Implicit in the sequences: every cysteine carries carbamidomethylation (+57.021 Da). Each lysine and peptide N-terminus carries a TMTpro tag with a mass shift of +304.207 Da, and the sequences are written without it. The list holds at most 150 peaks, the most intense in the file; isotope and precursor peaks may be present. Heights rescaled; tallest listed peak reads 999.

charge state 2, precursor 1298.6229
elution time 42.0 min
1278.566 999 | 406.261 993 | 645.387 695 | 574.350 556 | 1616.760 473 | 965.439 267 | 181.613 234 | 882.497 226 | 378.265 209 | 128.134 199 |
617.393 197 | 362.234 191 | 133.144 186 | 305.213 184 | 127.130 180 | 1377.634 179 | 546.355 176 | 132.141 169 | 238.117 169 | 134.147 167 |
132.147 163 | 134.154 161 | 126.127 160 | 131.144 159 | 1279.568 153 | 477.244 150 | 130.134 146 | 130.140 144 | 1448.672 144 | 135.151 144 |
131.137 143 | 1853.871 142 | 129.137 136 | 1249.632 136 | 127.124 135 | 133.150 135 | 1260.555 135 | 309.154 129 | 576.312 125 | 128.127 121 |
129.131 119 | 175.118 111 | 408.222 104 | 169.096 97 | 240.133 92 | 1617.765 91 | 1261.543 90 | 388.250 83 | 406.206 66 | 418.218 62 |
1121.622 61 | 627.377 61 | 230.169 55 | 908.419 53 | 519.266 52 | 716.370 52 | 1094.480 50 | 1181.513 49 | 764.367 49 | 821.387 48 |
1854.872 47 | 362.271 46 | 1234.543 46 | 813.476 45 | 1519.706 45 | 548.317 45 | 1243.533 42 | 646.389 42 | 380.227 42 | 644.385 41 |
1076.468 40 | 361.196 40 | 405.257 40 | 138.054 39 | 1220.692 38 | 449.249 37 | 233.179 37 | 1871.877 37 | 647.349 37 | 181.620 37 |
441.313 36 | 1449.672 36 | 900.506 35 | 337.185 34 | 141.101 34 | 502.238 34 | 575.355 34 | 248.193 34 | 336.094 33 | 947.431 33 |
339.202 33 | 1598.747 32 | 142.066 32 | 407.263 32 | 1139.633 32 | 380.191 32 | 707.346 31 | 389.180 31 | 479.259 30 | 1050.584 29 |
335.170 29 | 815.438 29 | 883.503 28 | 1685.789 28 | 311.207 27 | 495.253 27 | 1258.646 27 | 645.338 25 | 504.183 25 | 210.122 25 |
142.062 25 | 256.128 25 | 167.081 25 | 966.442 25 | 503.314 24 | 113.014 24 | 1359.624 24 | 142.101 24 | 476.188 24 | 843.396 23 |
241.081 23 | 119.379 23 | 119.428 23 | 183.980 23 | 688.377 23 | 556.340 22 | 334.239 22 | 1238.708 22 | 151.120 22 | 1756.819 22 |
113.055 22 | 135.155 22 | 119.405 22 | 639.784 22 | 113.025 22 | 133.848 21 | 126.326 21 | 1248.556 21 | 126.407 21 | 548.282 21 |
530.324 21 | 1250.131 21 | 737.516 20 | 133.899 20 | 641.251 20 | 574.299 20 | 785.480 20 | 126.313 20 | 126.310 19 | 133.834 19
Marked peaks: y1 +R (175.118); y2 +W (361.196); y3 +G (418.218); y4 +T (519.266); y6 +ST (707.346); y7 +G (764.367); y8 +G (821.387); y9 +S (908.419); y10 +G (965.439); y11 +E (1094.480); y12 +S (1181.513); y13 +P (1278.566); y13²⁺ (639.784); y14 +V (1377.634); y15 +A (1448.672); y16 +A (1519.706); y17 +P (1616.760); b1 +T (406.261); b2 +P (503.314); b3 +A (574.350); b4 +A (645.387); b6 +PA (813.476); y4-NH3 (502.238); y10-H2O (947.431); y11-H2O (1076.468); y13-H2O (1260.555); y13-NH3 (1261.543); y14-H2O (1359.624); y17-H2O (1598.747); y18-H3PO4 (1685.789); y18-H3PO4²⁺ (843.396); y19-H3PO4 (1756.819); y20-H3PO4 (1853.871); b3-H2O (556.340); b4-H2O (627.377); b7-H3PO4 (882.497); b9-H3PO4 (1050.584); b10-H3PO4 (1121.622); b11-H3PO4 (1220.692); b18-H2O (1871.877); a1 (378.265); a3 (546.355); a4 (617.393); a6 (785.480); parent-H3PO4²⁺ (1249.632); int(PA-CO) (141.101); int(PA) (169.096); int(PAA) (240.133); int(PAS[Phospho]) (336.094); int(PAAP) (337.185); int(PAAV) (339.202); int(PAAPA) (408.222); int(PAS[Phospho]PA) (504.183); cleaved tag (305.213); reporter (126.127); reporter (127.124); reporter (127.130); reporter (128.127); reporter (128.134); reporter (129.131); reporter (129.137); reporter (130.134); reporter (130.140); reporter (131.137); reporter (131.144); reporter (132.141); reporter (132.147); reporter (133.144); reporter (133.150); reporter (134.147); reporter (134.154); reporter (135.151); reporter (135.155); b1 13C (407.263); b3 13C (575.355); b4 13C (646.389); b7-H3PO4 13C (883.503); y10 13C (966.442); parent-H3PO4²⁺ 13C (1250.131); y13 13C (1279.568); y15 13C (1449.672); y17 13C (1617.765); y20-H3PO4 13C (1854.872)
Peptide call: TPAAPAS[Phospho]PAAVPSEGSGGSTTGWR [0.99]
Modifications: phosphorylation on S7
Elemental formula: C102[13C]7H172N29[15N]2O40P
Monoisotopic mass: 2595.2291 Da
Mass error: +0.8 ppm
Share of listed intensity explained: 79%
Cleavages seen: 21 of 23
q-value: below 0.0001
Protein: Major centromere autoantigen B (CENPB, P07199)
Residues: 150-173

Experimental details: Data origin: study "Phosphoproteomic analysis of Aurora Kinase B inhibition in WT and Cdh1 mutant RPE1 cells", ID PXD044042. Source organism: Homo sapiens. Recorded for this sample: strain: RPE1; material: cells; tmt mix: wild type and Cdh1 mutant, barasertib and untreated. The protein sample was treated with trypsin for digestion. Instrument used: Orbitrap Eclipse. Fragmentation used: HCD.